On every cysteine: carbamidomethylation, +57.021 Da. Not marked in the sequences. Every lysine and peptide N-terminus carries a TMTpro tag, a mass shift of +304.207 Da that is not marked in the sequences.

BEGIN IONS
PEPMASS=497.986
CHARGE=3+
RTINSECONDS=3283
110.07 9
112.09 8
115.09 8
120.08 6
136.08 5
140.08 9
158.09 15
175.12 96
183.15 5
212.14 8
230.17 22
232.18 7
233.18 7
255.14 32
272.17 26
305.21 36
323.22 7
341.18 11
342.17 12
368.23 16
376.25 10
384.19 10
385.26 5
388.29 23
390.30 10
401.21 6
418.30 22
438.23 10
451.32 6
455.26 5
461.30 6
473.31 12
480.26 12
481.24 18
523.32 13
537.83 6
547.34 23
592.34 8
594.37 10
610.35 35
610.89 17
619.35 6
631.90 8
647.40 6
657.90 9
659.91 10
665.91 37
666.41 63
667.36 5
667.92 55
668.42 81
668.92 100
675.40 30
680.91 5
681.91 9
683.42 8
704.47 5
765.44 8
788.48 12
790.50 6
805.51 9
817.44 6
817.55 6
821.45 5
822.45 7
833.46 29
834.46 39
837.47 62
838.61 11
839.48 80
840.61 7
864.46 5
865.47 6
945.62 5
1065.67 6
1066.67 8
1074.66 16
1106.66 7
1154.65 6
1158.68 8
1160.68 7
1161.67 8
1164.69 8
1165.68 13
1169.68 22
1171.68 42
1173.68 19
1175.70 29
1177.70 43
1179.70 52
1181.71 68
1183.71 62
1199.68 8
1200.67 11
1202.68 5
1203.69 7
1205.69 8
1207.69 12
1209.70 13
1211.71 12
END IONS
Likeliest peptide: LEQLKPR
Confidence: very high
Formula: C55[13C]14H120N14[15N]4O17; Calculated monoisotopic mass: 1490.9430 Da; Explained intensity: 21%; Stretches of unproven order: none
Peak annotations: {"112.09": "imm. R-NH3", "158.09": "y1-NH3", "175.12": "y1", "255.14": "y2-NH3", "272.17": "y2", "305.21": "tag ion", "390.30": "a1", "418.30": "b1", "473.31": "y5++", "537.83": "y6++", "547.34": "b2", "610.89": "b5++", "647.40": "a3", "675.40": "b3", "704.47": "y3", "788.48": "b4", "817.55": "y4", "945.62": "y5", "1074.66": "y6"}

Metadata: The sample was prepared from Homo sapiens. Protein cleavage by trypsin. Run on Orbitrap Exploris 480, fragmented with HCD.